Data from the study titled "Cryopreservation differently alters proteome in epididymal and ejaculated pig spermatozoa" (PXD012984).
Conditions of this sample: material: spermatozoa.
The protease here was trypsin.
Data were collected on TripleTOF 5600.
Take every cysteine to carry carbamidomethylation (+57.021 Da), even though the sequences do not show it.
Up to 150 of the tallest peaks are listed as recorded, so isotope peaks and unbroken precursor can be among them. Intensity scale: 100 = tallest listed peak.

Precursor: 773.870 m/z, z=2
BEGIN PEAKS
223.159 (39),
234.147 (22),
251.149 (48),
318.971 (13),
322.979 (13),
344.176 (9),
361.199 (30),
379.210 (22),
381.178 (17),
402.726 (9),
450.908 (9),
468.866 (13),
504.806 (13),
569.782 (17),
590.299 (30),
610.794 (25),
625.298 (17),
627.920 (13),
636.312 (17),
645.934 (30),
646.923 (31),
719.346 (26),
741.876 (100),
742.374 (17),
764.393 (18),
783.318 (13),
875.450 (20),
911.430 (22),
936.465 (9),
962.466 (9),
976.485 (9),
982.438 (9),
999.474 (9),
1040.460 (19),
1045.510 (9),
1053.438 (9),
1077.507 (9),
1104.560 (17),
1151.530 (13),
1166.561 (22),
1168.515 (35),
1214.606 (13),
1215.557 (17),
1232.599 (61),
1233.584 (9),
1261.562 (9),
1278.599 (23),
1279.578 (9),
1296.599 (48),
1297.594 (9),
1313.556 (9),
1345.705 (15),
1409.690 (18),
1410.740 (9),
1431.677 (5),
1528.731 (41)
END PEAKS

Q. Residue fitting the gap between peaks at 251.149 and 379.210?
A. They sit 128.061 apart, and that matches glutamine (Q) (residue mass 128.059).

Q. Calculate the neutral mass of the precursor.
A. From (m/z − 1.00728) × 2 we get 1545.725 Da.

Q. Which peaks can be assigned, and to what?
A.
234.147 → y2 +SK
381.178 → y3 +M(+15.99)
911.430 → y7
1040.460 → y8 +E
1168.515 → y9 +Q
1296.599 → y10 +Q
1409.690 → y11 +L
251.149 → b2 +HL
379.210 → b3 +Q
636.312 → b5 +QE
764.393 → b6 +K
1166.561 → b9 +ECL
590.299 → y5-CH4SO
1232.599 → y10-CH4SO
1278.599 → y10-H2O
1279.578 → y10-NH3
361.199 → b3-H2O
875.450 → b7-H2O
223.159 → a2
741.876 → parent-CH4SO^2+
742.374 → parent-CH4SO^2+ isotope
1297.594 → y10 isotope

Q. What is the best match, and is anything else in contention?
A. HLQQEKECLM(+15.99)SK
P(correct): 0.99

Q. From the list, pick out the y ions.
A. y2, y3, y7, y8, y9, y10 and y11.

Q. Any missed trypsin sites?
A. The chain stayed uncut after K6, which makes 1.

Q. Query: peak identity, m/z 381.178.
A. The peak at m/z 381.178 is the ion y3, which here means the last 3 residues (MSK), charge 1+.